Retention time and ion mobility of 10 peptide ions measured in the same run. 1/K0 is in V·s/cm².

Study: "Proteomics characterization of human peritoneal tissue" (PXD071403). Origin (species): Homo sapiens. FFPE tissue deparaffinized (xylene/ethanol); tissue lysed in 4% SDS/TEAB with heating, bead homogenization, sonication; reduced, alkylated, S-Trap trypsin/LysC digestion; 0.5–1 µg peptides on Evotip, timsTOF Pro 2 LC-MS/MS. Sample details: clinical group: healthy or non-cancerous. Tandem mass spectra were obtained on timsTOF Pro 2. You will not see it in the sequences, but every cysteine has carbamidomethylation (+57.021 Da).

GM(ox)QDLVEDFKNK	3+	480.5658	15.7	0.767
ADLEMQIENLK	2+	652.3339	26.3	0.944
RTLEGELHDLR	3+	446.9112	14.7	0.766
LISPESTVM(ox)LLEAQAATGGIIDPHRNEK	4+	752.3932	34.3	0.927
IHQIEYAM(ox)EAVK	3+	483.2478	12.0	0.784
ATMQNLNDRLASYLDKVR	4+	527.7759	28.8	0.777
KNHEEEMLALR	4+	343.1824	11.4	0.692
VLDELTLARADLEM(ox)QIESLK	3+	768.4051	36.9	0.902
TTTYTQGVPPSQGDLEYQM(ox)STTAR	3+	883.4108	17.1	0.957
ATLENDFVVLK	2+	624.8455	27.0	0.927